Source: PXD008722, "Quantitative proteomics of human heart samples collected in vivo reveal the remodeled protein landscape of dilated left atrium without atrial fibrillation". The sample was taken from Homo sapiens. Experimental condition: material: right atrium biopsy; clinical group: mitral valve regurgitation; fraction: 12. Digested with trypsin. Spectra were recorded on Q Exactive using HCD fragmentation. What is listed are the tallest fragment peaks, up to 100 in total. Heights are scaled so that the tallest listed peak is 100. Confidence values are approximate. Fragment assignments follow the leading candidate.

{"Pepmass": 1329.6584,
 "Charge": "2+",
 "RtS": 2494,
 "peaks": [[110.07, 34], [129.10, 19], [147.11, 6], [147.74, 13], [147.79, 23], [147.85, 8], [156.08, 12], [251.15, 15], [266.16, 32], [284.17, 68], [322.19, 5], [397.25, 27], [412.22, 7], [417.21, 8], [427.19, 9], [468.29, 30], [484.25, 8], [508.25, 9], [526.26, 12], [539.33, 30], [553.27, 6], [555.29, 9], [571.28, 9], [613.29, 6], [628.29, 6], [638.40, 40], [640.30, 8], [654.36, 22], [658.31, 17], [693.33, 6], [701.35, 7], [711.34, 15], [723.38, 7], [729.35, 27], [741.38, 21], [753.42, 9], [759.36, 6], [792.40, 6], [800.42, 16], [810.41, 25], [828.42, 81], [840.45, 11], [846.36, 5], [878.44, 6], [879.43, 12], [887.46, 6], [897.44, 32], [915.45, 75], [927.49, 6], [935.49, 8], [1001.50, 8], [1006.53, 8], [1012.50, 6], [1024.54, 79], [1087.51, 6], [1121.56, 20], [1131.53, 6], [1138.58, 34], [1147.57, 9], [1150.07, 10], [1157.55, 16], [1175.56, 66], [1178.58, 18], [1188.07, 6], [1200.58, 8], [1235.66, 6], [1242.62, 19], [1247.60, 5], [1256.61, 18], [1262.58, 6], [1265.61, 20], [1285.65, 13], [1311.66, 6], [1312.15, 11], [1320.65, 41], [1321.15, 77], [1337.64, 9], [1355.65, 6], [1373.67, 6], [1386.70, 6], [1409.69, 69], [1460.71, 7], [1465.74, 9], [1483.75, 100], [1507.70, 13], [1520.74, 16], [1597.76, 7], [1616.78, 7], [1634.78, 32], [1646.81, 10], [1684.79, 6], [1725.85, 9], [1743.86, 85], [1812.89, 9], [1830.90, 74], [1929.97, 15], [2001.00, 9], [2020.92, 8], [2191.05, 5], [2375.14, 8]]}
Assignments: [(147.11, "y1"), (284.17, "y2"), (397.25, "y3"), (468.29, "y4"), (539.33, "y5"), (638.40, "y6"), (753.42, "y7"), (840.45, "y8"), (927.49, "y9"), (1024.54, "y10"), (1138.58, "y11"), (1285.65, "y12"), (1386.70, "y13"), (1483.75, "y14"), (1646.81, "y15"), (1743.86, "y16"), (1830.90, "y17"), (1929.97, "y18"), (2001.00, "y19"), (1121.56, "y22 2+"), (1150.07, "y23 2+"), (1178.58, "y24 2+"), (1242.62, "y25 2+"), (417.21, "b5"), (571.28, "b7"), (658.31, "b8"), (729.35, "b9"), (828.42, "b10"), (915.45, "b11"), (1012.50, "b12"), (1175.56, "b13"), (1373.67, "b15"), (1520.74, "b16"), (1634.78, "b17"), (2020.92, "b21"), (1131.53, "b24 2+"), (2375.14, "b25"), (1188.07, "b25 2+"), (1256.61, "b26 2+"), (129.10, "y1-H2O"), (266.16, "y2-H2O"), (1006.53, "y10-H2O"), (1465.74, "y14-H2O"), (1725.85, "y16-H2O"), (1812.89, "y17-H2O"), (553.27, "b7-H2O"), (640.30, "b8-H2O"), (711.34, "b9-H2O"), (810.41, "b10-H2O"), (897.44, "b11-H2O"), (1157.55, "b13-H2O"), (628.29, "b14-NH3 2+"), (1355.65, "b15-H2O"), (1087.51, "b23-NH3 2+"), (1247.60, "b26-H2O 2+"), (701.35, "a9"), (800.42, "a10"), (887.46, "a11"), (1147.57, "a13"), (1320.65, "p-H2O 2+"), (1321.15, "p-NH3 2+"), (251.15, "LH internal"), (322.19, "ALH internal"), (412.22, "PGSAV internal"), (110.07, "imm(H)")]
Putative peptide: SSKGGPGSAVSPYPTFNPSSDVAALHK
Confidence: high, 99%
Mods: none
Source protein: Annexin A1 (ANXA1, P04083)
Taxon: Homo sapiens
Neutral mass: 2657.302 Da